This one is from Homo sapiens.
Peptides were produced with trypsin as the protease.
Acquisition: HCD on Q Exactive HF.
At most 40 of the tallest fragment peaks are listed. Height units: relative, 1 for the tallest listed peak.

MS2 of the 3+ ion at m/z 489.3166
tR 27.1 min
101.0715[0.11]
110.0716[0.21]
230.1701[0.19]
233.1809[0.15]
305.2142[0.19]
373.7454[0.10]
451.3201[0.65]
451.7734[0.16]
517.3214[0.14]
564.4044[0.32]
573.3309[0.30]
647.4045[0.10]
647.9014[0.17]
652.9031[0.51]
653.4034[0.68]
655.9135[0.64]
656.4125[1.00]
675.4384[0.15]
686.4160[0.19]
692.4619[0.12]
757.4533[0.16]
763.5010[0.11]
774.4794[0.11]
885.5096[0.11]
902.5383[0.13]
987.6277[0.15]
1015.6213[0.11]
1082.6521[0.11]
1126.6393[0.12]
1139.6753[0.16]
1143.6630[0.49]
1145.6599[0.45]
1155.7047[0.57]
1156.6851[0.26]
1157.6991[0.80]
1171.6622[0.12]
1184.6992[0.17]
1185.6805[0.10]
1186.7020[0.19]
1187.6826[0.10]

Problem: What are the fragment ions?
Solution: y1 at 451.3201, y2 at 564.4044, b2-NH3 at 573.3309, intact tag at 305.2142, b3-NH3 at 686.4160, b4-NH3 at 757.4533, b5 2+ at 451.7734, a6 at 987.6277, b5 at 902.5383, y3 at 692.4619, b4 at 774.4794, b6 at 1015.6213, b5-NH3 at 885.5096, imm. Q at 101.0715, y4 at 763.5010

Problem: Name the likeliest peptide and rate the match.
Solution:
* (tmtpro)-REIAQLK(tmtpro)	99%